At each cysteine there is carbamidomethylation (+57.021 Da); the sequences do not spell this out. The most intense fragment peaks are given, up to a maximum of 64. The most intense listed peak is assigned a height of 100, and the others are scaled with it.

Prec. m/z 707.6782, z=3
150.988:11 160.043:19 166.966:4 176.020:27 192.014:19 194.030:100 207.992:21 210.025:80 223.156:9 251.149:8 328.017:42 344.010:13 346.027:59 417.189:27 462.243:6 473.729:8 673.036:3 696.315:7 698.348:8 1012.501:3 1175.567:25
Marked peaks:
698.348	y6
1012.501	y9 +VSQ
1175.567	y10 +Y
251.149	b2 +HL
696.315	b6
417.189	b7^2 +H
473.729	b8^2 +I
223.156	a2
Best hit: HLDGICHIYVSQHADLDK
Estimated confidence: fairly confident
Modified residues: only the fixed ones
Calculated mass: 2120.0109 Da
Explained intensity: 19%
Backbone bonds with an ion: 6 of 17
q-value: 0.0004
Taxon: Pseudomonas putida

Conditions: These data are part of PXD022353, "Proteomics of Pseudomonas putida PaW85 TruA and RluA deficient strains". Source species: Pseudomonas putida KT2440. Experimental condition: strain: PaW85 (KT2440 isogenic); material: whole cells; genotype: truA deletion; medium: M9 glucose + casamino acids; time: mid-log phase. The protease used was trypsin. Instrument of acquisition: LTQ Orbitrap XL.